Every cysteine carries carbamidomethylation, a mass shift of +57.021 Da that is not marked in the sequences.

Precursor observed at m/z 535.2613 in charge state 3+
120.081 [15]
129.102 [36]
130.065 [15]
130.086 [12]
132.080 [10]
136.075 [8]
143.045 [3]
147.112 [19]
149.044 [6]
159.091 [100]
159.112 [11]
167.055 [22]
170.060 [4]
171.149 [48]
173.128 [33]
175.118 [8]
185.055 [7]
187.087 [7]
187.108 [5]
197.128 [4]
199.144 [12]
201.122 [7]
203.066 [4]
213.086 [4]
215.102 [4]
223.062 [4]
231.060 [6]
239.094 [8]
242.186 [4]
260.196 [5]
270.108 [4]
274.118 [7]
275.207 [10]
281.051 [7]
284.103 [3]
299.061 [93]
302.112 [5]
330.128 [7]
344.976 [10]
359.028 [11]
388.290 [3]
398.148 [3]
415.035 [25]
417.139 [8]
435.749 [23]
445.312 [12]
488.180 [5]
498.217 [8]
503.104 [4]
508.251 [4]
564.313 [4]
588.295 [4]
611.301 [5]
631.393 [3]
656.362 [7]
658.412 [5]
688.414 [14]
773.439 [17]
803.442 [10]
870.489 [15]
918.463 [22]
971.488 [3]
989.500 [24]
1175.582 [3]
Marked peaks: 147.112 [y1+ +K] | 275.207 [y2+ +K] | 388.290 [y3+ +L] | 445.312 [y4+ +G] | 631.393 [y5+ +W] | 688.414 [y6+ +G] | 803.442 [y7+ +D] | 918.463 [y8+ +N[Deamidated]] | 989.500 [y9+ +A] | 1175.582 [y10+ +W] | 588.295 [y10++] | 199.144 [b2+ +VV] | 129.102 [y1-H2O+] | 130.086 [y1-NH3+] | 971.488 [y9-H2O+] | 171.149 [a2+] | 330.128 [internal VDD] | 417.139 [internal DDW] | 488.180 [internal DDWA] | 159.091 [Imm-W]
Possible peptides:
* VVDDWAN[Deamidated]DGWGLKK, probability 99%
PTMs: deamidation on N7
Precursor error: -3.6 ppm
Share of listed intensity explained: 43%
Bonds covered: 11 of 13
Protein: Calnexin (Canx, P35564)
Precursor neutral mass: 1602.762 Da
Stretches of unproven order: none

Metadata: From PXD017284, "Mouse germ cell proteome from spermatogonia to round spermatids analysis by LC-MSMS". Source species: Mus musculus. Sample details: material: male germ cells; fraction: fraction 2. Proteins were subjected to digestion with trypsin. Instrument: Q Exactive HF (fragmentation by HCD).